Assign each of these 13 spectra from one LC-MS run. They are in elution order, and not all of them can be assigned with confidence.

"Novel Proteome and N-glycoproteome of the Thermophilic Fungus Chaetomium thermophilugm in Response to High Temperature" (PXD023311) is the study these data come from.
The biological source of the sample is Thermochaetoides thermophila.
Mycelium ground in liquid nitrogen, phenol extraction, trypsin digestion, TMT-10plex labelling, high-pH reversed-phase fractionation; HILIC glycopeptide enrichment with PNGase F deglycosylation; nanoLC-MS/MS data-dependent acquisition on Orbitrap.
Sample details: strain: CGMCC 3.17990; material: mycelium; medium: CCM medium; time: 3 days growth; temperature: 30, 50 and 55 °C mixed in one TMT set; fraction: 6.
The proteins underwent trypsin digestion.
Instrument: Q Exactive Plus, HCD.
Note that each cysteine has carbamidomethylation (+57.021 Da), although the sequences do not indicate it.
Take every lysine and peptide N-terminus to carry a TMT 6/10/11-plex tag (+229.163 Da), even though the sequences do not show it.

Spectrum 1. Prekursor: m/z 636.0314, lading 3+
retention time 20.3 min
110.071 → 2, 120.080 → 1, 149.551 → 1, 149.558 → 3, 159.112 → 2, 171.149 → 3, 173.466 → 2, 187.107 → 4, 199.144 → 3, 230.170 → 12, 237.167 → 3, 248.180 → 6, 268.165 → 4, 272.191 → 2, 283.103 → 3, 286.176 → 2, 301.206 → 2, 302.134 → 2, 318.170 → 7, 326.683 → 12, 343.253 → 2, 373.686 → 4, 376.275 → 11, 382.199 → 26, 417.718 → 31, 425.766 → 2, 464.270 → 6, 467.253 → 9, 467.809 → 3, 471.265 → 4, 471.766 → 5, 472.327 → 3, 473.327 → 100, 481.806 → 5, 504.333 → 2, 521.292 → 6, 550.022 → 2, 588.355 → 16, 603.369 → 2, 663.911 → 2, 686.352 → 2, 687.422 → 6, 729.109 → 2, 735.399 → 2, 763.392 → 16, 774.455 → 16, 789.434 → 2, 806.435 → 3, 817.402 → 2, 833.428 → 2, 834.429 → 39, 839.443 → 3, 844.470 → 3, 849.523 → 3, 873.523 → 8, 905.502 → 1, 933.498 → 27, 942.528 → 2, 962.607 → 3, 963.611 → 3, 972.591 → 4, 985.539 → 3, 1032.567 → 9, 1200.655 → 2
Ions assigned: 376.275 -> y1 +K | 473.327 -> y2 +P | 237.167 -> y2++ | 588.355 -> y3 +D | 687.422 -> y4 +V | 774.455 -> y5 +S | 873.523 -> y6 +V | 972.591 -> y7 +V | 301.206 -> b1 +A | 464.270 -> b2 +Y | 521.292 -> b3 +G | 763.392 -> b5 +NQ | 834.429 -> b6 +A | 933.498 -> b7 +V | 1032.567 -> b8 +V | 817.402 -> b6-NH3 | 1200.655 -> b10-H2O | 735.399 -> a5 | 806.435 -> a6 | 905.502 -> a7 | 159.112 -> int. VS-CO | 171.149 -> int. VV-CO | 187.107 -> int. VS | 199.144 -> int. VV | 268.165 -> int. VVS-H2O | 286.176 -> int. VVS | 302.134 -> int. SVD | 230.170 -> tag ion
Best hit: AYGNQAVVVSVDPK isolated at M+1
Certainty: high

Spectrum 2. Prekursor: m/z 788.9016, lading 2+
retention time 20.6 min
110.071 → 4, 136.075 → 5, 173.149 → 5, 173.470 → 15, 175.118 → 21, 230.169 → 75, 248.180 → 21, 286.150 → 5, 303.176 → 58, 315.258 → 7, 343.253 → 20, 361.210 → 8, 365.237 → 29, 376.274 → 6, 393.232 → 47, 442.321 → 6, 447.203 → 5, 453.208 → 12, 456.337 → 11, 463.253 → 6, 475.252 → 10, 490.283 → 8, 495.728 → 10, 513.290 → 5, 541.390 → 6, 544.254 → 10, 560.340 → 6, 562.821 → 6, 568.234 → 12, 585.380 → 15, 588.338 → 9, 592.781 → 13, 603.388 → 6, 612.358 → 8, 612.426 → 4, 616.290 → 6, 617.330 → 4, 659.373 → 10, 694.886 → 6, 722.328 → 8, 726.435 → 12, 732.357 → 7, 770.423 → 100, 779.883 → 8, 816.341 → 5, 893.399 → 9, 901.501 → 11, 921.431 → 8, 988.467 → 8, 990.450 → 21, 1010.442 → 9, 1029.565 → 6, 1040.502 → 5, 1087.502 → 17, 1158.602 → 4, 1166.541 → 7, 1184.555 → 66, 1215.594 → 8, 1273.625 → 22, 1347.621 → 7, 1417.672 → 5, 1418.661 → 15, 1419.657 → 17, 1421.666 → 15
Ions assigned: 175.118 -> y1 +R | 303.176 -> y2 +Q | 988.467 -> y8 | 1215.594 -> y10 +NI | 361.210 -> b1 +M | 475.252 -> b2 +N | 588.338 -> b3 +I | 659.373 -> b4 +A | 901.501 -> b6 +EL | 1029.565 -> b7 +Q | 1158.602 -> b8 +E | 1273.625 -> b9 +D | 286.150 -> y2-NH3 | 560.340 -> a3 | 779.883 -> parent-NH3++ | 230.169 -> tag ion
Best hit: MNIAELQEDQR isolated at M+1
Certainty: high

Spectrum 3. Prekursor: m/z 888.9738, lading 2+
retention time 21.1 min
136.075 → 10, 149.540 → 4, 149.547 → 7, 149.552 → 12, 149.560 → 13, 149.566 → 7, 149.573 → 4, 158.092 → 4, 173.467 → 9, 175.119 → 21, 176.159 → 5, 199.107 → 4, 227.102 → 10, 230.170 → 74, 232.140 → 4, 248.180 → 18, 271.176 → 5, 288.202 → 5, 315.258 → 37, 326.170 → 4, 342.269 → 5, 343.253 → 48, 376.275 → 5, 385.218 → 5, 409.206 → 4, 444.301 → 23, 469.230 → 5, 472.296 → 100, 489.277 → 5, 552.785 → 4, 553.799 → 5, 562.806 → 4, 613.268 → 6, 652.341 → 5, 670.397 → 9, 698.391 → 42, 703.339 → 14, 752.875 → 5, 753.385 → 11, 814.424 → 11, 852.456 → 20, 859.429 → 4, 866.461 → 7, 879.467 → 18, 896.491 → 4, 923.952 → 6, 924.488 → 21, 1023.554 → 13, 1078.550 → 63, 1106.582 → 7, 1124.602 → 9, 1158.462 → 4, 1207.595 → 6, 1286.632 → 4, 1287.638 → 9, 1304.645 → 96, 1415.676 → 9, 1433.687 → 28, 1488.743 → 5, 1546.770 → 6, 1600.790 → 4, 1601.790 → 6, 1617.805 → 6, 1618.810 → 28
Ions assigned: 175.119 -> y1 +R | 288.202 -> y2 +L | 489.277 -> y4 +SN | 652.341 -> y5 +Y | 753.385 -> y6 +T | 852.456 -> y7 +V | 1078.550 -> y9 +PE | 1207.595 -> y10 +E | 1304.645 -> y11 +P | 1433.687 -> y12 +E | 343.253 -> b1 +I | 472.296 -> b2 +E | 698.391 -> b4 +PE | 924.488 -> b6 +PE | 1023.554 -> b7 +V | 1124.602 -> b8 +T | 1488.743 -> b11 +YSN | 158.092 -> y1-NH3 | 271.176 -> y2-NH3 | 385.218 -> y3-NH3 | 1286.632 -> y11-H2O | 1415.676 -> y12-H2O | 1106.582 -> b8-H2O | 315.258 -> a1 | 444.301 -> a2 | 670.397 -> a4 | 896.491 -> a6 | 879.467 -> parent-H2O++ | 199.107 -> int. EP-CO | 227.102 -> int. EP | 326.170 -> int. PEV | 136.075 -> imm(Y) | 230.170 -> tag ion | 1287.638 -> y11-H2O M+1
Best hit: IEPEPEVTYSNLR isolated at M+1
Certainty: high

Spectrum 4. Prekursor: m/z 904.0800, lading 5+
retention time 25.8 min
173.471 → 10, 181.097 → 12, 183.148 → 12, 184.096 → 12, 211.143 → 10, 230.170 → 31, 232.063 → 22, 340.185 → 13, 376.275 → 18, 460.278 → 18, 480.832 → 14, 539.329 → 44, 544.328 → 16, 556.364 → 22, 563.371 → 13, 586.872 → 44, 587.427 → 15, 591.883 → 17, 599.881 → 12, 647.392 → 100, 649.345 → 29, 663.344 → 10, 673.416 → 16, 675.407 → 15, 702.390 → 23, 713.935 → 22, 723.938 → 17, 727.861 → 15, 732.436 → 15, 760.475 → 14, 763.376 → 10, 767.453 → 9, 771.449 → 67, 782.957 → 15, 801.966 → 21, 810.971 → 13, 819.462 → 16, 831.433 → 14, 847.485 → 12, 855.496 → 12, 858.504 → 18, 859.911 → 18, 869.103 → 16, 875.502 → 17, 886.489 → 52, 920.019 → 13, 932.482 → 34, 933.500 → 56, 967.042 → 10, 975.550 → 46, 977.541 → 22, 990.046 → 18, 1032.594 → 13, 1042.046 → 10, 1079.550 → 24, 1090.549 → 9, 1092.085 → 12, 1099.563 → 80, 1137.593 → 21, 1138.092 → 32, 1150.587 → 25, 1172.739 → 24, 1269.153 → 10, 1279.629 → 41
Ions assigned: 376.275 -> y1 +K | 480.832 -> y4++ +QVK | 1172.739 -> y6 +PD | 586.872 -> y6++ | 732.436 -> y8++ +YQ | 782.957 -> y9++ +T | 847.485 -> y10++ +E | 933.500 -> y12++ +GD | 990.046 -> y13++ +I | 544.328 -> b3 +SNI | 599.881 -> b7++ | 713.935 -> b9++ +VE | 771.449 -> b10++ +D | 855.496 -> b12++ +PA | 920.019 -> b13++ +E | 1042.046 -> b15++ +DE | 1099.563 -> b16++ +D | 1269.153 -> b19++ +PLE | 810.971 -> b11-H2O++ | 1090.549 -> b16-H2O++ | 340.185 -> int. PLE | 230.170 -> tag ion
Best hit: SNIPSIKVEDPAEDEDPLEIGDETYQPDQVKK isolated at M+1
Certainty: high

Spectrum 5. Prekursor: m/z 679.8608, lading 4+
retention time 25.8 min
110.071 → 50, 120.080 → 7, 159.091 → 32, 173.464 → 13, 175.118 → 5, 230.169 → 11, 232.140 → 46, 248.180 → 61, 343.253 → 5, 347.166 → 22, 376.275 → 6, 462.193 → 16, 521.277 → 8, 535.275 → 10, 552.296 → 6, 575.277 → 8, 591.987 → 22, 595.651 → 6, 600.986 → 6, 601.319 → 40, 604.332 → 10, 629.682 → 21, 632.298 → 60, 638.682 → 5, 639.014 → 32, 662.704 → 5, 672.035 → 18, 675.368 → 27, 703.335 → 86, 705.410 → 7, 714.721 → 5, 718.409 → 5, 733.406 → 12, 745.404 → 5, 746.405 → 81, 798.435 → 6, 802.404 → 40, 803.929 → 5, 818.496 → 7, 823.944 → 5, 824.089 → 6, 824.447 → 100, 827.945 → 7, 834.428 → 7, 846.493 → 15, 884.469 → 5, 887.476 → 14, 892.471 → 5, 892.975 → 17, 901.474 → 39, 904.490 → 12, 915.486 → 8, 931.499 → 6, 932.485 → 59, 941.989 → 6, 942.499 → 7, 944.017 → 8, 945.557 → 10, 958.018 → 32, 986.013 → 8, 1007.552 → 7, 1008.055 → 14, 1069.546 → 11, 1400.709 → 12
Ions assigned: 175.118 -> y1 +R | 232.140 -> y2 +G | 347.166 -> y3 +D | 462.193 -> y4 +D | 575.277 -> y5 +L | 632.298 -> y6 +G | 703.335 -> y7 +A | 802.404 -> y8 +V | 915.486 -> y9 +I | 1400.709 -> y14-H2O | 110.071 -> imm(H) | 120.080 -> imm(F) | 159.091 -> imm(W) | 230.169 -> tag ion
Best hit: ARITCAAWHPTGTFIVAGLDDGR isolated at M+2
Certainty: fairly high

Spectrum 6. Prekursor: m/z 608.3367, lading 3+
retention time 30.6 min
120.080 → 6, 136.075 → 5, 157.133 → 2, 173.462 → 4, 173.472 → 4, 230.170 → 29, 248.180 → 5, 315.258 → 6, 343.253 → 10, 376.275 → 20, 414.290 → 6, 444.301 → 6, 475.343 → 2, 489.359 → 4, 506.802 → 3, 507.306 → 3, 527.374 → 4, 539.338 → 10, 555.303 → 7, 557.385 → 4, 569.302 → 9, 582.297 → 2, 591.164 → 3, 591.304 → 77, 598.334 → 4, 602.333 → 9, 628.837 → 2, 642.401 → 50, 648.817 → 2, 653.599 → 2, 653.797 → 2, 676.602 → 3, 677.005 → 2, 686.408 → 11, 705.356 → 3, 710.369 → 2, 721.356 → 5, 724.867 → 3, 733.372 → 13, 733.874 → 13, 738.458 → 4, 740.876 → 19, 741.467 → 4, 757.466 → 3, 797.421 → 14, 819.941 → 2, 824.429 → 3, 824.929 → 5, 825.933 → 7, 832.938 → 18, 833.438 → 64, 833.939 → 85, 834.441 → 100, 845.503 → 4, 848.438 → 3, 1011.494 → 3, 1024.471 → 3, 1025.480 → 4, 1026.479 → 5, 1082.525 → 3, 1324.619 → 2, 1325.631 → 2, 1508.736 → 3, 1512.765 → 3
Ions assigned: 376.275 -> y1 +K | 539.338 -> y2 +Y | 686.408 -> y3 +F | 1011.494 -> y6 +SSE[+21.9819] | 1082.525 -> y7 +A | 591.304 -> y8++ +V | 648.817 -> y9++ +D | 705.356 -> y10++ +L | 740.876 -> y11++ +A | 343.253 -> b1 +I | 414.290 -> b2 +A | 527.374 -> b3 +L | 642.401 -> b4 +D | 741.467 -> b5 +V | 582.297 -> y8-H2O++ | 315.258 -> a1 | 602.333 -> parent-H2O+++ | 120.080 -> imm(F) | 136.075 -> imm(Y) | 230.170 -> tag ion
Best hit: IALDVASSEFYK with a sodium ion in place of a proton (+21.982 Da); the site is not settled
Certainty: fairly high

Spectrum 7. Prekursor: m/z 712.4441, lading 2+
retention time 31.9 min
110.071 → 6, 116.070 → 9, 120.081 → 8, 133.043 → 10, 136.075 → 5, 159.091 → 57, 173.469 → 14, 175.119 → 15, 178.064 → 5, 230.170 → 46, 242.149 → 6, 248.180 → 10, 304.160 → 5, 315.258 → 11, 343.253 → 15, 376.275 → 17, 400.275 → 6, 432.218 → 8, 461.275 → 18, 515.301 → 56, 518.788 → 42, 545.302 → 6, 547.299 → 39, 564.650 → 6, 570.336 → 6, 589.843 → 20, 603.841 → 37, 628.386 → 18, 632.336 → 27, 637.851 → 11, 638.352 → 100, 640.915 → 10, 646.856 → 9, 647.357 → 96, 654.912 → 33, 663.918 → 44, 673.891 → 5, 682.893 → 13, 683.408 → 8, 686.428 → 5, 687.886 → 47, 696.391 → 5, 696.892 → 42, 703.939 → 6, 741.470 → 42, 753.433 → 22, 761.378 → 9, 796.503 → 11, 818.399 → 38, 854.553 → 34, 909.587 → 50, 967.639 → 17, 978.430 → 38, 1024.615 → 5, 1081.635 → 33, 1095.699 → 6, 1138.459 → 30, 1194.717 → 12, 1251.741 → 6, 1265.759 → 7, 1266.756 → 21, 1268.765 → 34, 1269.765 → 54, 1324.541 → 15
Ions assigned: 116.070 -> y1 +P | 570.336 -> y5 | 796.503 -> y7 +LI | 909.587 -> y8 +I | 1024.615 -> y9 +D | 1081.635 -> y10 +G | 343.253 -> b1 +L | 400.275 -> b2 +G | 515.301 -> b3 +D | 628.386 -> b4 +I | 741.470 -> b5 +L | 854.553 -> b6 +I | 967.639 -> b7 +L | 1095.699 -> b8 +Q | 654.912 -> b10++ +GR | 315.258 -> a1 | 230.170 -> tag ion
Best hit: LGDILILQGRP
Certainty: high

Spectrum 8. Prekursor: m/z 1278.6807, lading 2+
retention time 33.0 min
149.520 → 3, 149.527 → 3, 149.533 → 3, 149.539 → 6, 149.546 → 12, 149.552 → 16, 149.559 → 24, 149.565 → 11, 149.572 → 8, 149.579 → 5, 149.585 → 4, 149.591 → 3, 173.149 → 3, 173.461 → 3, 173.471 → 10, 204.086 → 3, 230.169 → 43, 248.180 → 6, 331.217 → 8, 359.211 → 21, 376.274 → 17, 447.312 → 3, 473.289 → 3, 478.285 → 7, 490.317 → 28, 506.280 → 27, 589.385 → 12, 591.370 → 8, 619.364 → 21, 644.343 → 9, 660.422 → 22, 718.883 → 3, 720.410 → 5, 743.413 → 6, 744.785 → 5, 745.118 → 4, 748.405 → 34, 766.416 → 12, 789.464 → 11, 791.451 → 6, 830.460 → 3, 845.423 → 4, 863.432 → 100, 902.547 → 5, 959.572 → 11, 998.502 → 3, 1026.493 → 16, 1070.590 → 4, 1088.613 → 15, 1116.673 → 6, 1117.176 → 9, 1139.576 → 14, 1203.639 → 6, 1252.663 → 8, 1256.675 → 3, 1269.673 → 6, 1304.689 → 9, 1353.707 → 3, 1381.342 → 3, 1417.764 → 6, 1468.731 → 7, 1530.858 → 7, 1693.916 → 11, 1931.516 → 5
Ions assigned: 376.274 -> y1 +K | 490.317 -> y2 +N | 589.385 -> y3 +V | 660.422 -> y4 +A | 789.464 -> y5 +E | 902.547 -> y6 +L | 959.572 -> y7 +G | 1088.613 -> y8 +E | 1203.639 -> y9 +D | 1304.689 -> y10 +T | 1417.764 -> y11 +L | 1530.858 -> y12 +L | 1693.916 -> y13 +Y | 359.211 -> b1 +E | 506.280 -> b2 +F | 619.364 -> b3 +L | 748.405 -> b4 +E | 863.432 -> b5 +N[+0.9840] | 1026.493 -> b6 +Y | 1139.576 -> b7 +L | 1252.663 -> b8 +L | 1353.707 -> b9 +T | 1468.731 -> b10 +D | 473.289 -> y2-NH3 | 845.423 -> b5-H2O | 331.217 -> a1 | 478.285 -> a2 | 591.370 -> a3 | 720.410 -> a4 | 998.502 -> a6 | 1269.673 -> parent-H2O++ | 230.169 -> tag ion
Best hit: EFLEN[+0.9840]YLLTDEGLEAVNK
Certainty: high

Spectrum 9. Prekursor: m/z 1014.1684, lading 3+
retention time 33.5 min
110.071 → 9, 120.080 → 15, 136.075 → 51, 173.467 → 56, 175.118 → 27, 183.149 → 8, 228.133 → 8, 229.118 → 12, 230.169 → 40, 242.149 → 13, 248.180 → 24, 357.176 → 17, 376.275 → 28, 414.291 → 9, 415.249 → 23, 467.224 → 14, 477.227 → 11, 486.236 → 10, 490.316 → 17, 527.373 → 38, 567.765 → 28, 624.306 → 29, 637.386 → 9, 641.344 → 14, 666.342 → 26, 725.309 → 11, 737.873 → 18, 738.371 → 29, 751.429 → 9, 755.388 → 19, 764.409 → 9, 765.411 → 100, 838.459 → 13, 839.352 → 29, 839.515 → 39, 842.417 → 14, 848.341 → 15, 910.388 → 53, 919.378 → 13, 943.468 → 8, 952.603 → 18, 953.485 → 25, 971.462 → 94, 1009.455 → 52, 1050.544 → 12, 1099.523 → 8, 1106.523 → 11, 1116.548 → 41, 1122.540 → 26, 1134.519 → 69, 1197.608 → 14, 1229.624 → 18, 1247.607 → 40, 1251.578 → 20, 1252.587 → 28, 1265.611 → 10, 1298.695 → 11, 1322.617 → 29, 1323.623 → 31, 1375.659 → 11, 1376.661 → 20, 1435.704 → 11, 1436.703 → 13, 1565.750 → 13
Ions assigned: 175.118 -> y1 +R | 467.224 -> y3 +YE | 725.309 -> y5 +EE | 839.352 -> y6 +N | 910.388 -> y7 +A | 1009.455 -> y8 +V | 1122.540 -> y9 +I | 1251.578 -> y10 +E | 1322.617 -> y11 +A | 1435.704 -> y12 +L | 415.249 -> b2 +GQ | 641.344 -> b4 +PE | 755.388 -> b5 +N | 842.417 -> b6 +S | 971.462 -> b7 +E | 1134.519 -> b8 +Y | 1247.607 -> b9 +I | 1375.659 -> b10 +Q | 943.468 -> a7 | 1106.523 -> a8 | 228.133 -> int. QV | 229.118 -> int. VE | 242.149 -> int. IQ | 357.176 -> int. QVE | 136.075 -> imm(Y) | 230.169 -> tag ion | 1252.587 -> y10 M+1 | 1323.623 -> y11 M+1 | 1376.661 -> b10 M+1 | 1436.703 -> y12 M+1
Best hit: GQPENSEYIQVELAEIVANEEYER isolated at M+2
Certainty: high

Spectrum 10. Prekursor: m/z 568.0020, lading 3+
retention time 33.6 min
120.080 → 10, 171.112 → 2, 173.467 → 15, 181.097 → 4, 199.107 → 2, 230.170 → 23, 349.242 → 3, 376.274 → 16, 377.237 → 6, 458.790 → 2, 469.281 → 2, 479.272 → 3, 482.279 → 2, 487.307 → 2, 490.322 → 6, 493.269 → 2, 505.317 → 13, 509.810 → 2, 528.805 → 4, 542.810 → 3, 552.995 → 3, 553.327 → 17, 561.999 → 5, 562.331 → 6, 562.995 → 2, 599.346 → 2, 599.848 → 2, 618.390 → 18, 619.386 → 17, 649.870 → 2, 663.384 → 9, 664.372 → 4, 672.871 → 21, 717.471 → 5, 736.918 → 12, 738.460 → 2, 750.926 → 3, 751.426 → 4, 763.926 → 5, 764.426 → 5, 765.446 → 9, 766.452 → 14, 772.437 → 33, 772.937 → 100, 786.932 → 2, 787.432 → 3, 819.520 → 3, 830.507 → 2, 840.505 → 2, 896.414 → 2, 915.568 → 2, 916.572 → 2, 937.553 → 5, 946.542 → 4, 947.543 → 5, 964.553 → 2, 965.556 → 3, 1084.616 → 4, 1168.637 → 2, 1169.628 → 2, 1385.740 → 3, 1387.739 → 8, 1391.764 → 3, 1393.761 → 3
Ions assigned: nothing assigned
Best hit: no peptide assigned

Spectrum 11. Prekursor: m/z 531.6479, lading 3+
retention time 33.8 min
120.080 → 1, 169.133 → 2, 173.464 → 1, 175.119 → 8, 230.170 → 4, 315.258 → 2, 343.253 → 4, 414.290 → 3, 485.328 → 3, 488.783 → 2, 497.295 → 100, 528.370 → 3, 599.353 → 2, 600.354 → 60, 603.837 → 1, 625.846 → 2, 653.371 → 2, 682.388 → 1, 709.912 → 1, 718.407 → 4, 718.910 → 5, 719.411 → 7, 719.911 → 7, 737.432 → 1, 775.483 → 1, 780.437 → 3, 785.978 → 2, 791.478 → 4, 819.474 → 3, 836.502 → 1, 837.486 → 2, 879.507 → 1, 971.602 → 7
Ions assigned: 175.119 -> y1 +R | 775.483 -> y6 | 971.602 -> y8 +PV | 625.846 -> y11++ +AAD[+21.9819] | 343.253 -> b1 +I | 414.290 -> b2 +A | 485.328 -> b3 +A | 315.258 -> a1 | 120.080 -> imm(F) | 230.170 -> tag ion
Best hit: IAADPVFQLVLR, carrying a sodium ion in place of a proton (+21.982 Da) at an undetermined site
Certainty: low

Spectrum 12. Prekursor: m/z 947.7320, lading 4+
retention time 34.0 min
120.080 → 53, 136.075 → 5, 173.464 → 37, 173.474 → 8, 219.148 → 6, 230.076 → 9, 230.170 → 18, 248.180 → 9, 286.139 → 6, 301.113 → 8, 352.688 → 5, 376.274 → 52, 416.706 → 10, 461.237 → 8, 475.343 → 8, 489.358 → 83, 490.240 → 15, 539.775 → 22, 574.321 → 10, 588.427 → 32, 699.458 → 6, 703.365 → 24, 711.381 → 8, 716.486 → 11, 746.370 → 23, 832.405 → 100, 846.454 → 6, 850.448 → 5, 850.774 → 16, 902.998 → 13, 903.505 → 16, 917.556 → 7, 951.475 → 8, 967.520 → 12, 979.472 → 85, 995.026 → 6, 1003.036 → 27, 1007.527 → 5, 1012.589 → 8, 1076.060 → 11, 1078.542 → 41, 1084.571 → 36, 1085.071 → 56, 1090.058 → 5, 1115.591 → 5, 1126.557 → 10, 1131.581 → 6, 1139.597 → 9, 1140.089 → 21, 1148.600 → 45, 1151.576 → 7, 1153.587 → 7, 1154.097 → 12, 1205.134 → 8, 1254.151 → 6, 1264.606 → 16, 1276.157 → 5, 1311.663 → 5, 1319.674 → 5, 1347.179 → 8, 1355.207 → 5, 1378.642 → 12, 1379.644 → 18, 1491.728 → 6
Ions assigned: 376.274 -> y1 +K | 489.358 -> y2 +L | 588.427 -> y3 +V | 716.486 -> y4 +Q | 917.556 -> y6 +SN | 846.454 -> y12++ | 902.998 -> y13++ +I | 967.520 -> y14++ +E | 1003.036 -> y15++ +A | 1084.571 -> y16++ +Y | 1148.600 -> y17++ +Q | 1205.134 -> y18++ +I | 1319.674 -> y20++ +DN | 461.237 -> b2 +AC | 574.321 -> b3 +L | 703.365 -> b4 +E | 832.405 -> b5 +E | 979.472 -> b6 +F | 1078.542 -> b7 +V | 1264.606 -> b9 +AD | 1378.642 -> b10 +N | 1491.728 -> b11 +I | 1126.557 -> b17++ | 699.458 -> y4-NH3 | 1076.060 -> y16-NH3++ | 1139.597 -> y17-H2O++ | 1140.089 -> y17-NH3++ | 951.475 -> a6 | 230.076 -> int. DN | 286.139 -> int. VAD | 301.113 -> int. ADN | 120.080 -> imm(F) | 136.075 -> imm(Y) | 230.170 -> tag ion | 903.505 -> y13++ M+1 | 1085.071 -> y16++ M+1 | 1379.644 -> b10 M+1
Best hit: ACLEEFVADNIQYAEIRPNFMESNQVLK isolated at M+1
Certainty: high

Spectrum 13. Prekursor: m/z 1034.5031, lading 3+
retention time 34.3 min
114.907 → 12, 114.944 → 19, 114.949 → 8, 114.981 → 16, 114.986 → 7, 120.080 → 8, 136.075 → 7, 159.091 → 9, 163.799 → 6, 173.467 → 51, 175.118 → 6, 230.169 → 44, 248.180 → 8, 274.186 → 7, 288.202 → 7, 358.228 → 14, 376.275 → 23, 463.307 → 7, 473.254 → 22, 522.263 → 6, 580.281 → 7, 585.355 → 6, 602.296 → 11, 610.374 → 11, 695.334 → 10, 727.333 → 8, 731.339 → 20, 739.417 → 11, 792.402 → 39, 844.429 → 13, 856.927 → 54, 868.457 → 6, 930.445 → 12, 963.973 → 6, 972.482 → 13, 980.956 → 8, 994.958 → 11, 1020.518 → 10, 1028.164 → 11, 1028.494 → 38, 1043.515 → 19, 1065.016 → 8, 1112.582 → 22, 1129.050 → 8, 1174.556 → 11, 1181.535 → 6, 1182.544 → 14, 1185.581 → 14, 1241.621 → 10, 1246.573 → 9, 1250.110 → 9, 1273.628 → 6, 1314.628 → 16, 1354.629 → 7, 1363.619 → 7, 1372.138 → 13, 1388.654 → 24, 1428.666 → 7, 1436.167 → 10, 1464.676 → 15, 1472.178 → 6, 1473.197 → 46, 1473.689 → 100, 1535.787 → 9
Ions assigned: 376.275 -> y1 +K | 463.307 -> y2 +S | 610.374 -> y3 +F | 739.417 -> y4 +E | 868.457 -> y5 +E | 1112.582 -> y7 +PF | 1241.621 -> y8 +E | 792.402 -> y10++ +WR | 856.927 -> y11++ +E | 963.973 -> y13++ +VD | 1065.016 -> y15++ +AM | 1129.050 -> y16++ +Q | 1185.581 -> y17++ +L | 1250.110 -> y18++ +E | 1314.628 -> y19++ +E | 1372.138 -> y20++ +D | 358.228 -> b1 +Q | 473.254 -> b2 +D | 602.296 -> b3 +E | 731.339 -> b4 +E | 844.429 -> b5 +L | 972.482 -> b6 +Q | 1043.515 -> b7 +A | 1174.556 -> b8 +M | 1273.628 -> b9 +V | 1388.654 -> b10 +D | 930.445 -> b13++ +EWR | 994.958 -> b14++ +E | 1181.535 -> b17++ +PFE | 1363.619 -> y20-NH3++ | 1028.164 -> parent-H2O+++ | 1028.494 -> parent-NH3+++ | 120.080 -> imm(F) | 159.091 -> imm(W) | 230.169 -> tag ion
Best hit: QDEELQAMVDEWREPFEEFSK isolated at M+1
Certainty: high